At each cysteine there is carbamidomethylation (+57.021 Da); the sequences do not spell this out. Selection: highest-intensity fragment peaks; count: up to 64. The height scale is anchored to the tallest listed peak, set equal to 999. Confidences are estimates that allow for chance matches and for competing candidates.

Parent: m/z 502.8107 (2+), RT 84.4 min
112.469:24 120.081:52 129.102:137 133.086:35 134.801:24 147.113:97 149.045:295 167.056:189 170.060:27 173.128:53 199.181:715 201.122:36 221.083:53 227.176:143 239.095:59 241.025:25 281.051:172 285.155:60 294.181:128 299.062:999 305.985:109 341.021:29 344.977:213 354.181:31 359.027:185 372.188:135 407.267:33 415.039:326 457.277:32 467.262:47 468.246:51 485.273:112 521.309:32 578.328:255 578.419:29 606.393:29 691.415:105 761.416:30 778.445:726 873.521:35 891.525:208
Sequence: ILSIGNIFK
Est. probability: 99%
Modified residues: none
Chemical formula: C48H81N11O12
Calculated mass: 1003.6066 Da
Precursor error: +0.2 ppm
Share of listed intensity explained: 49%
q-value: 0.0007
Source protein: DUF948 domain-containing protein (CD630_00080, Q18C95)
Location: 73-81
Stretches of unproven order: none
Matched peaks: {"147.113": "y1", "294.181": "y2", "407.267": "y3", "521.309": "y4", "578.328": "y5", "691.415": "y6", "778.445": "y7", "891.525": "y8", "227.176": "b2", "129.102": "y1-H2O", "761.416": "y7-NH3", "873.521": "y8-H2O", "199.181": "a2", "173.128": "internal LS-CO", "201.122": "internal LS", "285.155": "internal IGN", "372.188": "internal SIGN", "120.081": "immonium F"}

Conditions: This one is from Clostridioides difficile 630. Sample details: strain: 630; material: spores; extract: total spore proteins, urea 8 M. The digestion used trypsin. Fragmentation by HCD; spectra measured on Q Exactive HF.